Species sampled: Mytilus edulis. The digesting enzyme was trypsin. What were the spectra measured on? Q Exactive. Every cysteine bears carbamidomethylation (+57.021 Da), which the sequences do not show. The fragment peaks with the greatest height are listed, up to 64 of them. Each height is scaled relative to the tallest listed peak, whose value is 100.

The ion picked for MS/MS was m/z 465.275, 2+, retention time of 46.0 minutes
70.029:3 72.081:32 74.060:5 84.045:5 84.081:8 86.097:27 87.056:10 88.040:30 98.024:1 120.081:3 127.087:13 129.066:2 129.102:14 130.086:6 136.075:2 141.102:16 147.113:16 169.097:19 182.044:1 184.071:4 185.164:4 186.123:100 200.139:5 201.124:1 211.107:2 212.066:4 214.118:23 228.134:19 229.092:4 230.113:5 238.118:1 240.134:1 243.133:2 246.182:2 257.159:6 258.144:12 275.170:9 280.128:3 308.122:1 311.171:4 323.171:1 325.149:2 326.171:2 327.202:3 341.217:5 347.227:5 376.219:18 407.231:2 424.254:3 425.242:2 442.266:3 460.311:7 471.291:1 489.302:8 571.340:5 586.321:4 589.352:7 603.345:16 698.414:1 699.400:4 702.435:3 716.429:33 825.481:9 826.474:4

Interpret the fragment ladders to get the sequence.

Precursor m/z = 465.275, charge = 2+, neutral mass = 928.535 Da.

y series, C-terminal residue first, counted from water plus a proton (19.018):
y1 147.113: +128.095 = K
y2 275.170: +128.057 = Q
y3 376.219: +101.049 = T
y4 489.302: +113.083 = L/I
y5 603.345: +114.043 = N
y6 716.429: +113.084 = L/I
Between the last y ion and the whole peptide (MH+): 213.11 = a gap that could be G + R, or N + V

The b series is read from the N-terminus and starts from a proton (1.007):
b2 214.118: +213.111 = a gap that could be G + R, or N + V
b3 327.202: +113.084 = L/I

The steps fix {213.111}LNLTQK, where a mass stands for residues that they leave open. Each L may be isoleucine.

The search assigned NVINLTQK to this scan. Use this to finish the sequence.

213.111: NV, 213.111 by calculation
Peptide mass: 928.534 Da (calculated).

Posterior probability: 99%
Annotation: imm(V) at 72.081, imm(T) at 74.060, imm(Q-17) at 84.045, imm(K-17) at 84.081, imm(L/I) at 86.097, a1 at 87.056, y1-18 at 129.102, y1-17 at 130.086, y1 at 147.113, a2 at 186.123, int. IN-28 at 200.139, b2 at 214.118, int. IN at 228.134, int. TQ at 230.113, y2-18 at 257.159, y2-17 at 258.144, y2 at 275.170, b3 at 327.202, int. INL at 341.217, y3 at 376.219, int. INLT at 442.266, y4-18 at 471.291, y4 at 489.302, y5-17 at 586.321, y5 at 603.345, y6-18 at 698.414, y6-17 at 699.400, y6 at 716.429